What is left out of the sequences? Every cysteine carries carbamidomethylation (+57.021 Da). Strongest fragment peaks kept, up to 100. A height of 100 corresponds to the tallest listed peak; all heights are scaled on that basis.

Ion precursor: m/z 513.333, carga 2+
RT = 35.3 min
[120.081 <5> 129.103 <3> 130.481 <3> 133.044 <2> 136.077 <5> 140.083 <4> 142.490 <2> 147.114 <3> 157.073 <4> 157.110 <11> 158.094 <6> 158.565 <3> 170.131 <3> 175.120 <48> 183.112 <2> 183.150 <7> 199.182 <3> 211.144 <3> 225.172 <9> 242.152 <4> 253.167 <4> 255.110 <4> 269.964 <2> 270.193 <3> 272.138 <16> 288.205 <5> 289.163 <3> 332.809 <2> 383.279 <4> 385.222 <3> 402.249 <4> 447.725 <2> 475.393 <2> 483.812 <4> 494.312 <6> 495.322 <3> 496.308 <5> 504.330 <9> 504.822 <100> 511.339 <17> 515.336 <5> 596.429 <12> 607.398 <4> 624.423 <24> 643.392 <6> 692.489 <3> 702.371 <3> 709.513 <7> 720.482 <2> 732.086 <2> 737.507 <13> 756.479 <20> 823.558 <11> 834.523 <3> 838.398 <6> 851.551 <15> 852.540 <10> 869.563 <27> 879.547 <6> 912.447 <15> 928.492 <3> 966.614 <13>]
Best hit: RLLQLLNR
Conf.: likely, 75%
Runners-up: RLLQIINR (unlikely, 20%)
The sequence fits with Ile and with Leu.
Neutral mass: 1024.651 Da
Marked peaks for the leading candidate: 504.822: p-NH3++, 175.120: y(1), 869.563: y(7), 624.423: b(5), 756.479: y(6), 511.339: b(4), 272.138: y(2)-NH3, 851.551: b(7), 737.507: b(6), 596.429: a(5), 823.558: a(7), 157.110: y(1)-H2O, 852.540: y(7)-NH3, 504.330: p-H2O++, 709.513: a(6), 158.094: y(1)-NH3, 643.392: y(5), 494.312: b(4)-NH3, 515.336: y(4), 607.398: b(5)-NH3, 253.167: b(2)-NH3, 383.279: b(3), 402.249: y(3), 242.152: internal LQ, 270.193: b(2), 385.222: y(3)-NH3, 289.163: y(2), 834.523: b(7)-NH3, 720.482: b(6)-NH3

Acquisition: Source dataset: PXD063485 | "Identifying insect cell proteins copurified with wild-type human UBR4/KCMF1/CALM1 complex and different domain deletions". Sampled organism(s): Trichoplusia ni. Sample conditions: strain: High Five cells; material: purified recombinant human UBR4/KCMF1/CALM1 complex with copurified insect proteins; extract: HisTrap affinity and size-exclusion purification. Proteins were subjected to digestion with trypsin. Spectra were acquired by HCD fragmentation; the instrument was Orbitrap Exploris 480.